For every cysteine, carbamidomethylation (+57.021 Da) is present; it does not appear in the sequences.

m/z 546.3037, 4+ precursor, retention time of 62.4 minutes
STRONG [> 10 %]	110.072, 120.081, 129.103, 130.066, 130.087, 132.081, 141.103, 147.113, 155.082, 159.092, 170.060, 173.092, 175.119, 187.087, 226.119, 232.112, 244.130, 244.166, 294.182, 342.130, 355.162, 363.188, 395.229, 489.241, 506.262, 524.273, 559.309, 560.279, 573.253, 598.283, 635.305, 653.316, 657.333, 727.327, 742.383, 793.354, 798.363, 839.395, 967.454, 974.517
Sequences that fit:
1. DKLKSELVANNVTLPAGEQR, probability 90%
PTMs: none
Formula: C93H160N28O32
Precursor error: +4.7 ppm
From protein: Lamina-associated polypeptide 2, isoforms alpha/zeta (Tmpo, Q61033)
Residues: 14-33
Taxon: Mus musculus
Ion assignments: 175.12 (y1); 489.24 (y4); 560.28 (y5); 657.33 (y6); 244.13 (b2); 226.12 (b2-H2O)
Likely also present: AEKDEPGAWEETFK [z=3] - 147.11 (y1); 294.18 (y2); 395.23 (y3); 524.27 (y4); 573.25 (b5); 653.32 (y5); 727.33 (b7); 798.36 (b8); 839.40 (y6); 967.45 (y8)

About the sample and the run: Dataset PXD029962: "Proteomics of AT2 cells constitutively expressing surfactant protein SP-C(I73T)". The sample under study is from Mus musculus. Sample details: strain: C57BL/6J; material: isolated lung alveolar type 2 cells; genotype: Sftpc I73T knock-in with Emc3 deletion in AT2 cells (I73T/CreERT;Emc3 flox/flox). Digestion of the proteins employed trypsin. Fragment spectra were generated by HCD and measured on Q Exactive HF.